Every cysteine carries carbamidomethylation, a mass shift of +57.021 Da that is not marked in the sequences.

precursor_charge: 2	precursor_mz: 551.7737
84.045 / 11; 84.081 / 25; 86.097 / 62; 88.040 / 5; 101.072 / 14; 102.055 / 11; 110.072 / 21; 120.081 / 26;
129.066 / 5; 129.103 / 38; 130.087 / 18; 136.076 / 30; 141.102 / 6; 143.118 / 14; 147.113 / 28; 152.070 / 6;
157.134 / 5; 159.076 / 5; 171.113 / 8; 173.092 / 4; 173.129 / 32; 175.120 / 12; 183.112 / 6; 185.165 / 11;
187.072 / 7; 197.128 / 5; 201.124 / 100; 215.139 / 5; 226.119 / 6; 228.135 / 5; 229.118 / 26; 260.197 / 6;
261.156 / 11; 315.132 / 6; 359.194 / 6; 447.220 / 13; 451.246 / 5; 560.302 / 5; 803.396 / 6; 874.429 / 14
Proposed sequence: DIADQLGEGGK (prob. 0.99)
Elemental formula: C45H75N13O19; Theoretical neutral mass: 1101.5302 Da; Precursor mass error: +2.4 ppm; Share of listed intensity explained: 68%; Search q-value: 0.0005; Source protein: MYOsin heavy chain structural genes (myo-5, Q21000); Organism: Caenorhabditis elegans; Residues whose order the peaks leave open: D1-I2, D4-Q5, G7-E8
Fragment matches:
mz,ion
201.12,a2
86.10,immonium L/I
129.10,y1-H2O
147.11,y1
229.12,b2
84.08,immonium K-NH3
130.09,y1-NH3
101.07,immonium Q
143.12,int LG-CO
874.43,y9
447.22,y5
261.16,y3
84.05,immonium E-H2O
102.06,immonium E
171.11,int LG
187.07,int AD
803.40,y8
315.13,int ADQ
560.30,y6
88.04,a1
159.08,int AD-CO

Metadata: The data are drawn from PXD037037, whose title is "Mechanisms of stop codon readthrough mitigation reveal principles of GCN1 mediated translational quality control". The study covers Caenorhabditis elegans and Homo sapiens. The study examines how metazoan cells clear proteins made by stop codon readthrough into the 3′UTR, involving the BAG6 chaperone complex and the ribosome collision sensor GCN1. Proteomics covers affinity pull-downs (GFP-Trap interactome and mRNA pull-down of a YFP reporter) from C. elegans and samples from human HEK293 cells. Worm lysates were used for GFP-Trap or UV-crosslinked biotinylated-probe mRNA pull-down. Bound proteins were digested on-bead with the iST kit (trypsin) and measured label-free on a Q Exactive HF. The protease here was trypsin. Data were collected with HCD fragmentation on Q Exactive HF.